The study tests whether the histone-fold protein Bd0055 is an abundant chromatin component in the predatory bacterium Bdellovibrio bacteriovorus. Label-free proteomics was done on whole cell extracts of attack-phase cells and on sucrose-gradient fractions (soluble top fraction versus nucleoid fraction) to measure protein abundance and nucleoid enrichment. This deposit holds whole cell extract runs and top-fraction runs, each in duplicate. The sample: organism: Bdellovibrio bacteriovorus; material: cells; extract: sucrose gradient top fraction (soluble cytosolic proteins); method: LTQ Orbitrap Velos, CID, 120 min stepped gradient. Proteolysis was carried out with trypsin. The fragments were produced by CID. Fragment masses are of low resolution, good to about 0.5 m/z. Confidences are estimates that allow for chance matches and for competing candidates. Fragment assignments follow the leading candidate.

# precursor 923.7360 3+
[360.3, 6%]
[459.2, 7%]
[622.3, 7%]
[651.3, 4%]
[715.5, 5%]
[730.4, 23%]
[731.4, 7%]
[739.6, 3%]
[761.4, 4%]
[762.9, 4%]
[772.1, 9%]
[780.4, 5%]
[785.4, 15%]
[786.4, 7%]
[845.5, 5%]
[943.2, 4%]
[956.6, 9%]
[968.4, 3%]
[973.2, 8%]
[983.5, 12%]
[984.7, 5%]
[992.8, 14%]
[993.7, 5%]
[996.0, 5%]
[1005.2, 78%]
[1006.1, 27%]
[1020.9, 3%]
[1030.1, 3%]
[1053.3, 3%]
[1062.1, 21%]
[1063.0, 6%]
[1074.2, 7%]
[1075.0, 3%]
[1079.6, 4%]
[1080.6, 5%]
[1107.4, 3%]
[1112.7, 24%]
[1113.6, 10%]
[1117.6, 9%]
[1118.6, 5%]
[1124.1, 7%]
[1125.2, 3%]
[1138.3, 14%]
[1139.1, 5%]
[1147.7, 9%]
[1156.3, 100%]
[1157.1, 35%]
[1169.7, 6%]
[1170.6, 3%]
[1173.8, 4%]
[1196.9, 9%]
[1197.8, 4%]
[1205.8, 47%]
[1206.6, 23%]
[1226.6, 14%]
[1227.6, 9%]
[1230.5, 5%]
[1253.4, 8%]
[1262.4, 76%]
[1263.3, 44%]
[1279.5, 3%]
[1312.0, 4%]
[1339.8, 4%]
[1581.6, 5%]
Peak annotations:
m/z 730.4: y6
m/z 1079.6: y9 +SFD
m/z 956.6: y16++
m/z 1005.2: y17++ +P
m/z 1062.1: y18++ +N
m/z 1112.7: y19++ +T
m/z 1156.3: y20++ +S
m/z 1205.8: y21++ +V
m/z 1262.4: y22++ +L
m/z 360.3: b3 +VM[+15.9949]L
m/z 459.2: b4 +V
m/z 761.4: b7 +STN
m/z 1196.9: y21-H2O++ or y21-NH3++
m/z 731.4: y6 13C
Ranked matches: {"VM[+15.9949]LVSTNPGFNDM[+15.9949]HDSFDPISEER": "90%"}
Mods: oxidation on M2 and oxidation on M13 | Chemical formula: C117H177N31O43S2 | Error: -7.1 ppm | Matched intensity: 50% | Bond coverage: 9 of 23 | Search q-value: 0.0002 | Protein: Predicted hydrolase or acyltransferase (Bd3483, Q6MHQ7) | Position in protein: 96-119 | Taxon: Bdellovibrio bacteriovorus | Precursor neutral mass: 2768.186 Da